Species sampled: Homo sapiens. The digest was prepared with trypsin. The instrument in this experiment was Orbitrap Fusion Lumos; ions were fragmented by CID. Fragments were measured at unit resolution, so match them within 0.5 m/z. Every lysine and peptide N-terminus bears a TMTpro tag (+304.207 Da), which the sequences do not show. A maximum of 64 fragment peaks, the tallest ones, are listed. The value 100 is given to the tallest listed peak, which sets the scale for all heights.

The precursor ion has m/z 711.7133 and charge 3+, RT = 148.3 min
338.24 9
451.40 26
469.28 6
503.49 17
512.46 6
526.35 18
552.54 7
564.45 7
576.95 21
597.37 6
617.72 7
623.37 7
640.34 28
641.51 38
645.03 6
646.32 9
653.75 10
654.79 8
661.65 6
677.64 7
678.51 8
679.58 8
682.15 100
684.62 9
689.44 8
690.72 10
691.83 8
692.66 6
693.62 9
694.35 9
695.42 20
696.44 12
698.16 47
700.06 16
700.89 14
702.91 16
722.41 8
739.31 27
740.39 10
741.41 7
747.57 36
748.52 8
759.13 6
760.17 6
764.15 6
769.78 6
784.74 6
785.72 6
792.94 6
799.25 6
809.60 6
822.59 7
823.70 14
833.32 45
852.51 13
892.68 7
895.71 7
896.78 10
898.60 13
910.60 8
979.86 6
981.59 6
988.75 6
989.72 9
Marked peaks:
y(2) 338.24
y(3) 469.28
y(4) 526.35
b(7)++ 576.95
b(2) 597.37
y(5)-NH3 623.37
y(5) 640.34
b(8)++ 641.51
b(9)++ 698.16
y(6)-NH3 722.41
y(6) 739.31
y(6) isotope 740.39
b(10)++ 747.57
b(4) 823.70
b(12)++ 833.32
y(7) 852.51
b(13)++ 898.60
b(5) 910.60
y(8) 981.59
Best hit: EYILSLEELVNGMYR - almost certain
Modified residues: only the fixed ones; Elemental formula: C90[13C]7H154N20[15N]2O29S; Theoretical neutral mass: 2132.1148 Da; Precursor error: +1.5 ppm; Bonds covered: 10 of 14; Protein: Glypican-3 (GPC3, P51654); Position in protein: 298-312; Measured neutral mass: 2132.118 Da; Order taken from the database: E1-Y2, L6-E7, Y14-R15